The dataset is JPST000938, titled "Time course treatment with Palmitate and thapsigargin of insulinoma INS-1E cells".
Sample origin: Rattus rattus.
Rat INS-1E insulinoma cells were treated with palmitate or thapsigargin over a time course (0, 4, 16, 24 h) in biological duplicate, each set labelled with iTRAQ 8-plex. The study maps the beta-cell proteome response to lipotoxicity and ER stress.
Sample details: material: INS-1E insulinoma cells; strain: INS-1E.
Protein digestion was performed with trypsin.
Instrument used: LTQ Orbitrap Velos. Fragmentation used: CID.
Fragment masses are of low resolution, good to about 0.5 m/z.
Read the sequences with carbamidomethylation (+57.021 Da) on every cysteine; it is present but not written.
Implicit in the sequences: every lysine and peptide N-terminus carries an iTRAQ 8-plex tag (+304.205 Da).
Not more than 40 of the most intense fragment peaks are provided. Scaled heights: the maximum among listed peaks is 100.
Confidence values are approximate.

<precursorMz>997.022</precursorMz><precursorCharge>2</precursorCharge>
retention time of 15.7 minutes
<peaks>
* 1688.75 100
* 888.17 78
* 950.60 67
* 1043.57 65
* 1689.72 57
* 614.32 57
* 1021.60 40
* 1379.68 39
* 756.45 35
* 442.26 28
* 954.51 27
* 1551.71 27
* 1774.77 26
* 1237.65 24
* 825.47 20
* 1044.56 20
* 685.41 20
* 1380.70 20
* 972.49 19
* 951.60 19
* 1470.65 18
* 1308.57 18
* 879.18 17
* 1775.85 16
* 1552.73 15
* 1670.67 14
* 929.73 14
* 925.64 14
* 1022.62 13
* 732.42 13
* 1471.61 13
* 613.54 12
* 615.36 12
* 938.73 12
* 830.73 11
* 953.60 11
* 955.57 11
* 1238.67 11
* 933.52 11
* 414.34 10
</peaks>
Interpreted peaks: a1 at 414.34; b1 at 442.26; b3 at 614.32; b3+i at 615.36; b4 at 685.41; b5 at 756.45; b6-H2O at 825.47; b11(2+) at 830.73; b12(2+) at 888.17; y6-NH3 at 933.52; b13(2+) at 938.73; y6 at 950.60; y6+i at 951.60; b7-H2O at 954.51; b7-H2O+i at 955.57; b7 at 972.49; y7 at 1021.60; y7+i at 1022.62; b8 at 1043.57; b8+i at 1044.56; y9 at 1237.65; y9+i at 1238.67; y10 at 1308.57; y11 at 1379.68; y11+i at 1380.70; y13 at 1551.71; y13+i at 1552.73; b12 at 1774.77; b12+i at 1775.85
Likeliest peptide: HGDAASEAPSKDTV
Confidence: 0.99
Modified residues: only the fixed ones | Share of listed intensity explained: 73% | Backbone bonds with an ion: 9 of 13 | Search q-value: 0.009 | From protein: Chromogranin-A (Chga, P10354) | Position in protein: 132-145 | Specificity: one end was not made by the enzyme